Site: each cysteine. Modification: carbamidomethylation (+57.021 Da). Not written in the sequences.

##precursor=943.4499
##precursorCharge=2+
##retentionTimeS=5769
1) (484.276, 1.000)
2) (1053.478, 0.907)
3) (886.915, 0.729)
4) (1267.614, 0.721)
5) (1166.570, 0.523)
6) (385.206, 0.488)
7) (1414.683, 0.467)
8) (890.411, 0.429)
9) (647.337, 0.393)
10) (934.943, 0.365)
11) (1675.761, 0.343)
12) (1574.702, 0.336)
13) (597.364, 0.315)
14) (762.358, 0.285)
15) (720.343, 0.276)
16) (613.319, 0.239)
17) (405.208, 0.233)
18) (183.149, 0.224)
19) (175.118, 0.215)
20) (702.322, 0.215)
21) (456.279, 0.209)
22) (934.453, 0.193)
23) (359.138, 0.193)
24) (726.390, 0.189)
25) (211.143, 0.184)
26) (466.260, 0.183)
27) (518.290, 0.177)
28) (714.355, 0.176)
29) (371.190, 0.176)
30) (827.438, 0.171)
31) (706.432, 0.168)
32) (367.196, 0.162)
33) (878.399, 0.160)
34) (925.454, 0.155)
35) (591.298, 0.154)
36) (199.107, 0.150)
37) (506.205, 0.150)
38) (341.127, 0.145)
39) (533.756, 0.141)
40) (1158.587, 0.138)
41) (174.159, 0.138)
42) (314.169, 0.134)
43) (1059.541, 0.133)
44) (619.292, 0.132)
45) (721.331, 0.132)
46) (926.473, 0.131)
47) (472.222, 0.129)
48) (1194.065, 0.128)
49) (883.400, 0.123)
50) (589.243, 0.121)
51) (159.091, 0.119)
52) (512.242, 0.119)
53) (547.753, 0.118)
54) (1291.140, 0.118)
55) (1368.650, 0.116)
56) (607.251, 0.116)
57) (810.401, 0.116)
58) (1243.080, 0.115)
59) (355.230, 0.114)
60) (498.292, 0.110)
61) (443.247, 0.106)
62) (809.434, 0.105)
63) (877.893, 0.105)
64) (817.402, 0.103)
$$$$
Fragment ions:
m/z 175.118: y1
m/z 405.208: y3
m/z 518.290: y4
m/z 647.337: y5
m/z 762.358: y6
m/z 890.411: y7
m/z 1053.478: y8
m/z 1166.570: y9
m/z 1267.614: y10
m/z 1414.683: y11
m/z 1574.702: y12
m/z 1675.761: y13
m/z 886.915: y14++
m/z 211.143: b2
m/z 472.222: b4
m/z 619.292: b5
m/z 720.343: b6
m/z 877.893: y14-H2O++
m/z 878.399: y14-NH3++
m/z 702.322: b6-H2O
m/z 183.149: a2
m/z 591.298: a5
m/z 934.453: prec-H2O++
m/z 934.943: prec-NH3++
m/z 199.107: PT internal
m/z 341.127: PTC-H2O internal
m/z 359.138: PTC internal
m/z 506.205: PTCF internal
m/z 607.251: PTCFT internal
Peptide: IPTCFTLYQDEITER 99%
Molecular formula: C83H128N20O28S
Precursor mass error: -4.0 ppm
Protein's organism: Cricetulus griseus
Order taken from the database: T13-E14

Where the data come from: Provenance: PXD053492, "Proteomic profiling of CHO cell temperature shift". Source species: Cricetulus griseus. Sample details: strain: CHO-K1 (monoclonal antibody producing); material: cells; medium: SFM-II; treatment: 37 °C (no shift). Peptides were generated by digestion with trypsin. The spectra come from Orbitrap Eclipse, and fragmentation was by HCD.